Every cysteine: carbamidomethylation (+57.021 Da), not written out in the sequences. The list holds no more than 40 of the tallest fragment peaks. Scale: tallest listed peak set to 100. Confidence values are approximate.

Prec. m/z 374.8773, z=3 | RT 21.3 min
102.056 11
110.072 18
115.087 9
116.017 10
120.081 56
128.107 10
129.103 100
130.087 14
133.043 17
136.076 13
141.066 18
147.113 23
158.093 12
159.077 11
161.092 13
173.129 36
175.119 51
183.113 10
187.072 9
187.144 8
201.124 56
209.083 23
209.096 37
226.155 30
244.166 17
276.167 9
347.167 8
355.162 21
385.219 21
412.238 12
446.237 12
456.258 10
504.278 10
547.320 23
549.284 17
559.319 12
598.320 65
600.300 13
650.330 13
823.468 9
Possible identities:
* ADIPKPEQPK, probability 0.99
Mods: none
Calculated monoisotopic mass: 1121.6081 Da
Explained intensity: 35%
Neutral mass: 1121.610 Da
Identified fragments: {"y1": 147.113, "y2": 244.166, "y5": 598.320, "y7": 823.468, "y7++": 412.238, "b2": 187.072, "y1-H2O": 129.103, "y1-NH3": 130.087, "y2-H2O": 226.155, "a2": 159.077, "imm. E": 102.056}

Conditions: Sample organism: Macrostomum lignano. The sample: strain: DV1; material: tail tissue; extract: deglycosylated. The protein sample was treated with trypsin for digestion. For these measurements the instrument was Q Exactive and fragmentation was done by HCD.